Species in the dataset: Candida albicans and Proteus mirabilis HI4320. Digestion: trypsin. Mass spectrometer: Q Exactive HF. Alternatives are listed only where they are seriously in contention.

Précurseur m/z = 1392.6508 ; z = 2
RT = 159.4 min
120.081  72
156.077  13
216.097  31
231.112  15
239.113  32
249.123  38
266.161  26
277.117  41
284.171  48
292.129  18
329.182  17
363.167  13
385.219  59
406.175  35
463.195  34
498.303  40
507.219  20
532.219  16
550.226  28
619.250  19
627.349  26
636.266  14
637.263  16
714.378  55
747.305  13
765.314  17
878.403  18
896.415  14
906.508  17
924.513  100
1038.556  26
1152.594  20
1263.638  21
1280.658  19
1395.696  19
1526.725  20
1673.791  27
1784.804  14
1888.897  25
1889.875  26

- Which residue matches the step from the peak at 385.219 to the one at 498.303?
  Subtraction gives 113.084, which matches the residue mass of leucine or isoleucine (L/I) (113.084).

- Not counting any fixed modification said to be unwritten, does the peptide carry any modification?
  No, nothing to report.

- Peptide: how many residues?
  The peptide is 24 residues long.

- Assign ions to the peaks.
  284.171 (y2), 385.219 (y3), 498.303 (y4), 627.349 (y5), 714.378 (y6), 924.513 (y8), 1038.556 (y9), 1152.594 (y10), 1280.658 (y11), 1395.696 (y12), 1526.725 (y13), 1673.791 (y14), 1888.897 (y16), 277.117 (b2), 896.415 (b8), 266.161 (y2-H2O), 906.508 (y8-H2O), 1263.638 (y11-NH3), 406.175 (b3-H2O), 463.195 (b4-H2O), 550.226 (b5-H2O), 637.263 (b6-H2O), 765.314 (b7-H2O), 878.403 (b8-H2O), 249.123 (a2), 216.097 (internal-SQ), 239.113 (internal-TH), 292.129 (internal-FGS), 329.182 (internal-SQL), 363.167 (internal-SQF), 120.081 (imm. F)

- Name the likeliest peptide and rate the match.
  EFFGSSQLSQFMDQNNPLSEITHK (confidence 99%)

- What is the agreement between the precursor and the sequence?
  The error is +0.3 ppm, given a calculated m/z of 1392.6503.